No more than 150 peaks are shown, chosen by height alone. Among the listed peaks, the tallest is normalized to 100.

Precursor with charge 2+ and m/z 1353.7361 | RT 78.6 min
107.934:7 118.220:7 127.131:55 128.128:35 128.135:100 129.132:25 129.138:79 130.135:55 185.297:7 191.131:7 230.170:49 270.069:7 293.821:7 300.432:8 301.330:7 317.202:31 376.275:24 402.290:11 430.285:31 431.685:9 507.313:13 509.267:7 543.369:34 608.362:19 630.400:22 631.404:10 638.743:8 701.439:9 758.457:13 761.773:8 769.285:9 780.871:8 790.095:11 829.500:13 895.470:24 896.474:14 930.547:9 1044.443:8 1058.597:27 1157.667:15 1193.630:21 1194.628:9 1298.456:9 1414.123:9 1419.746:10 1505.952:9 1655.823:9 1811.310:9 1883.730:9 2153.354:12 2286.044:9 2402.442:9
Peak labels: 128.135 tag reporter, 129.138 tag reporter, 127.131 tag reporter, 130.135 tag reporter, 230.170 cleaved tag, 128.128 tag reporter, 543.369 b3, 317.202 b1, 430.285 b2, 1058.597 b9, 129.132 tag reporter, 895.470 y6, 376.275 y1, 630.400 b4, 1193.630 y10, 608.362 y3, 1157.667 b10, 896.474 y6 isotope, 507.313 y2, 758.457 b6, 829.500 b7, 402.290 a2, 631.404 b4 isotope, 1194.628 y10 isotope, 701.439 b5, 930.547 b8
Possible peptides: {"[TMT6plex]-SLLSAGATQVMGPAGAGLGTETMK[TMT6plex]": "confident, 99%"}
Mods: a TMT 6/10/11-plex tag on the N-terminus and a TMT 6/10/11-plex tag on K24 | Formula: C110[13C]8H202N28[15N]2O37S2 | Matched intensity: 77% | Bonds covered: 15 of 23 | From protein: Desmoglein 2 (DSG2, G1SSW0) | Species: Oryctolagus cuniculus | Residues the ladder does not order: M11-A14, G15-L18, G19-E21

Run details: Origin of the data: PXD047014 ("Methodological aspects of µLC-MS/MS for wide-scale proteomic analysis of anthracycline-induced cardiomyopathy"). Sample species: Oryctolagus cuniculus. Peptides were generated by digestion with trypsin. Fragmentation by HCD; spectra measured on Q Exactive.